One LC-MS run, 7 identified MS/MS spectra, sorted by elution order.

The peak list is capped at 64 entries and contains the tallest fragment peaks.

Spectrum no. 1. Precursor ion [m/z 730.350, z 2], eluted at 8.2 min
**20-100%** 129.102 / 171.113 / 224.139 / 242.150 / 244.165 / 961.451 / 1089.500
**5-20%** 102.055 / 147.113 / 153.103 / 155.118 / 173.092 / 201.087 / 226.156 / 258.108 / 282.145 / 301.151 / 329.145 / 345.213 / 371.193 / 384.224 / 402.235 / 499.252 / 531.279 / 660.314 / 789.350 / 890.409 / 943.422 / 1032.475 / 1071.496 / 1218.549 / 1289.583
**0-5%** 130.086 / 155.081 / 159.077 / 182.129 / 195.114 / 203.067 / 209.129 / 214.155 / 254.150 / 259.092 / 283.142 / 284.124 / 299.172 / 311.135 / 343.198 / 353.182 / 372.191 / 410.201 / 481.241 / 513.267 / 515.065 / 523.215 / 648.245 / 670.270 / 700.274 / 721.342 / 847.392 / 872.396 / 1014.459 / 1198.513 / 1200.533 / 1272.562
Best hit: (+42.01)-KAEGAATEEEGTPK [0.99]
Matched peaks: immonium E at 102.055 | y1-H2O at 129.102 | y1-NH3 at 130.086 | y1 at 147.113 | int AT-H2O at 155.081 | int GT at 159.077 | b1 at 171.113 | int AT at 173.092 | int AE at 201.087 | a2 at 214.155 | b2-H2O at 224.139 | y2-H2O at 226.156 | b2 at 242.150 | y2 at 244.165 | int AEG at 258.108 | int EE at 259.092 | int GAAT at 301.151 | int AEGA at 329.145 | a3 at 343.198 | y3 at 345.213 | b3-H2O at 353.182 | b3 at 371.193 | y4-H2O at 384.224 | y4 at 402.235 | b4-H2O at 410.201 | b5-H2O at 481.241 | b5 at 499.252 | y5-H2O at 513.267 | y5 at 531.279 | y6 at 660.314 | p-H2O++ at 721.342 | y8-H2O at 872.396 | y8 at 890.409 | y9 at 961.451 | y10 at 1032.475 | y11-H2O at 1071.496 | y11 at 1089.500 | b12-H2O at 1198.513 | y12-H2O at 1200.533 | y12 at 1218.549 | y13-NH3 at 1272.562 | y13 at 1289.583

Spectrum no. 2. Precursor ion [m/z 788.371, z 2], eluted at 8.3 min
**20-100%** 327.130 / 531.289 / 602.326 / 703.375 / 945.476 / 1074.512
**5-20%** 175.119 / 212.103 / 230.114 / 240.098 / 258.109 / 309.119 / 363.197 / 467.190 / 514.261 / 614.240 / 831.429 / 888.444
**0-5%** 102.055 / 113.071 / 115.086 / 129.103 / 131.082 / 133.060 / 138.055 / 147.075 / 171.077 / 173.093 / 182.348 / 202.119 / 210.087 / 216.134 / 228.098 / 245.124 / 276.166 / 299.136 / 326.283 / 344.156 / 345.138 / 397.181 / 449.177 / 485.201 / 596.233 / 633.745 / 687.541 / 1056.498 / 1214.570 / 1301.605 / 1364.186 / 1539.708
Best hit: (+43.01)-GGTSREGGQTAPASTR [0.90]
Matched peaks: immonium E at 102.055 | int TA at 173.093 | y1 at 175.119 | int QT-CO at 202.119 | int QT-H2O at 212.103 | int QT at 230.114 | y2 at 276.166 | int GGQT at 344.156 | y3 at 363.197 | y5-NH3 at 514.261 | y5 at 531.289 | y6 at 602.326 | y7 at 703.375 | y8 at 831.429 | y9 at 888.444 | y10 at 945.476 | y11-H2O at 1056.498 | y11 at 1074.512

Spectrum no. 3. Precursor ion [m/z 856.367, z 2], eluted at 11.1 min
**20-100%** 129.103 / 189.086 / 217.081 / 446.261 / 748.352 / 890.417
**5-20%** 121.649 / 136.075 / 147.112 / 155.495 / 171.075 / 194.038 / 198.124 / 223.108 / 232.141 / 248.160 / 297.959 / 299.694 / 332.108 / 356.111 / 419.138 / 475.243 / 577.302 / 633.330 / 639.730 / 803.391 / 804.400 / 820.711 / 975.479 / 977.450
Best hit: SEN(+0.98)SSTQSSPEMPTTK [0.99]
Matched peaks: y1-H2O at 129.103 | y1 at 147.112 | a2 at 189.086 | b2 at 217.081 | y2 at 248.160 | b3 at 332.108 | b4 at 419.138 | y4 at 446.261 | y5 at 577.302 | y7 at 803.391 | y8 at 890.417 | y9 at 977.450

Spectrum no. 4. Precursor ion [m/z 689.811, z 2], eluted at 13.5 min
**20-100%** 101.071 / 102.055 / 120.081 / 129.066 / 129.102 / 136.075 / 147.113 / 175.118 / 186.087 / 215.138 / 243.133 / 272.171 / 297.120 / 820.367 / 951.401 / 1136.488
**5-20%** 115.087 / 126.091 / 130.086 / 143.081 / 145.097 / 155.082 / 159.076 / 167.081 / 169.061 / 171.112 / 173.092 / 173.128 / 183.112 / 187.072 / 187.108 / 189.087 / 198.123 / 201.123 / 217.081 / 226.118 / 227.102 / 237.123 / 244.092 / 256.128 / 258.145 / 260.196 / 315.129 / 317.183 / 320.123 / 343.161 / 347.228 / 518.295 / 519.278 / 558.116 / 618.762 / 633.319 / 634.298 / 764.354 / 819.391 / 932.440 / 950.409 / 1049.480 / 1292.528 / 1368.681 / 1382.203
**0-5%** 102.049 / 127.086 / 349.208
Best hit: LEGQMGEDGN(+0.98)SIK [0.99]
Matched peaks: immonium Q at 101.071 | immonium E at 102.055 | y1-H2O at 129.102 | y1-NH3 at 130.086 | y1 at 147.113 | a2 at 215.138 | b2 at 243.133 | y2 at 260.196 | int EGQ-H2O at 297.120 | int EGQ at 315.129 | y3 at 347.228 | y5 at 519.278 | y6 at 634.298 | y8 at 820.367 | y9 at 951.401 | y11 at 1136.488

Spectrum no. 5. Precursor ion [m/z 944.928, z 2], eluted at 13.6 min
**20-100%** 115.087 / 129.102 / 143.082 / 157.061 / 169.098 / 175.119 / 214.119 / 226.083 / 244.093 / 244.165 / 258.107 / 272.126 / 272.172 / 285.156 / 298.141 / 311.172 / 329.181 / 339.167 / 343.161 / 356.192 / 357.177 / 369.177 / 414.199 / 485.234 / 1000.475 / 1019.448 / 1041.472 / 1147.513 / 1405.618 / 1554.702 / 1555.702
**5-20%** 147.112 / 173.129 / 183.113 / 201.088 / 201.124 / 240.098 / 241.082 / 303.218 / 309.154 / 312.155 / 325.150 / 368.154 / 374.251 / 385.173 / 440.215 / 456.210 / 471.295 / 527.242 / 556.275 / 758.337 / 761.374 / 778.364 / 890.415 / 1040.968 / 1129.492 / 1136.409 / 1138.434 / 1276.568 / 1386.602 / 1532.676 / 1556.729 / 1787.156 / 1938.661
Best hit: (+42.01)-NSLQEQQEEEEEARK [0.98]
Matched peaks: y1-H2O at 129.102 | y1 at 147.112 | b1 at 157.061 | b2-H2O at 226.083 | b2 at 244.093 | y2 at 303.218 | a3 at 329.181 | b3-H2O at 339.167 | b3 at 357.177 | y3 at 374.251 | b4 at 485.234 | y12-NH3++ at 758.337 | y6 at 761.374 | y7 at 890.415 | y8 at 1019.448 | y9-H2O at 1129.492 | y9 at 1147.513 | y11-H2O at 1386.602 | y12 at 1532.676

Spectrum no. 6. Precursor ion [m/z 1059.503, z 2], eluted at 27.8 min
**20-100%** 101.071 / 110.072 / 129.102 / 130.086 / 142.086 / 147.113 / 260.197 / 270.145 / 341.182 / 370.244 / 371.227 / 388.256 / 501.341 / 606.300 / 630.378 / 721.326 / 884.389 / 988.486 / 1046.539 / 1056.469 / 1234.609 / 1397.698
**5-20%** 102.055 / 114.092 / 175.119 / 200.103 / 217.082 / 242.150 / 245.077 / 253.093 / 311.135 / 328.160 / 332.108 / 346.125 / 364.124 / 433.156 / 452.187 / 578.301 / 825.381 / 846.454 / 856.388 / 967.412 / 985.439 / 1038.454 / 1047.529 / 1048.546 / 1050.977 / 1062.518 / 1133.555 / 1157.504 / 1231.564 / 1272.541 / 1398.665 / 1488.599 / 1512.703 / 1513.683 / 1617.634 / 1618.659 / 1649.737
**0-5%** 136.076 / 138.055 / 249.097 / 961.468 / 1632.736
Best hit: (+42.01)-VQAQHDYTATDTDELQLK [0.99]
Matched peaks: immonium Q at 101.071 | immonium E at 102.055 | immonium H at 110.072 | a1 at 114.092 | y1-H2O at 129.102 | y1-NH3 at 130.086 | immonium Y at 136.076 | b1 at 142.086 | y1 at 147.113 | int QA at 200.103 | int TD at 217.082 | a2 at 242.150 | int DE at 245.077 | int HD at 253.093 | y2 at 260.197 | b2 at 270.145 | int QAQ at 328.160 | int DTD at 332.108 | b3 at 341.182 | int TDE at 346.125 | y3-H2O at 370.244 | y3-NH3 at 371.227 | y3 at 388.256 | int TDTD at 433.156 | int AQHD at 452.187 | y4 at 501.341 | a5 at 578.301 | b5 at 606.300 | y5 at 630.378 | b6 at 721.326 | y14++ at 825.381 | y7 at 846.454 | a7 at 856.388 | b7 at 884.389 | y8 at 961.468 | b8-H2O at 967.412 | b8 at 985.439 | b9-H2O at 1038.454 | p-NH3++ at 1050.977 | b9 at 1056.469 | y9 at 1062.518 | y10 at 1133.555 | b10 at 1157.504 | y11 at 1234.609 | b11 at 1272.541 | y12 at 1397.698 | b13 at 1488.599 | y13 at 1512.703 | y14-NH3 at 1632.736 | y14 at 1649.737

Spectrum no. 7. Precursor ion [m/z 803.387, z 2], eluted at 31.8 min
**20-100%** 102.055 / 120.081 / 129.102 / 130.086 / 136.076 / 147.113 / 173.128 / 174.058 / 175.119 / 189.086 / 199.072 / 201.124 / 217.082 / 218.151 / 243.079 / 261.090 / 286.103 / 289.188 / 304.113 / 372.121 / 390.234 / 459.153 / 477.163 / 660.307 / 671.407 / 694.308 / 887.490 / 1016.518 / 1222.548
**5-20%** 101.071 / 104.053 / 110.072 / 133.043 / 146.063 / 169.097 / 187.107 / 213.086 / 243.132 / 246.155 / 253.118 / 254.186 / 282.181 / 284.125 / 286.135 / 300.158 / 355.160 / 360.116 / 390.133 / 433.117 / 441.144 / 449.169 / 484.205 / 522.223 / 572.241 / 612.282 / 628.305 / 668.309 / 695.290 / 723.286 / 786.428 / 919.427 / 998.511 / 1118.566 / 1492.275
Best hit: (+42.01)-MSESLETDPAITAAK [0.99]
Matched peaks: immonium E at 102.055 | immonium M at 104.053 | y1-H2O at 129.102 | y1-NH3 at 130.086 | a1 at 146.063 | y1 at 147.113 | int PA at 169.097 | b1 at 174.058 | int SE-CO at 189.086 | int SE-H2O at 199.072 | y2-NH3 at 201.124 | int DP at 213.086 | int SE at 217.082 | y2 at 218.151 | b2-H2O at 243.079 | int LE at 243.132 | b2 at 261.090 | int PAI at 282.181 | int DPA at 284.125 | int SES-H2O at 286.103 | y3 at 289.188 | int SES at 304.113 | b3-H2O at 372.121 | b3 at 390.133 | y4 at 390.234 | a4 at 449.169 | b4-H2O at 459.153 | b4 at 477.163 | b5-H2O at 572.241 | y7 at 671.407 | y8 at 786.428 | y9 at 887.490 | y10-H2O at 998.511 | y10 at 1016.518

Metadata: The sample was sourced from Homo sapiens. Protein cleavage by trypsin. For these spectra the fragmentation method was HCD.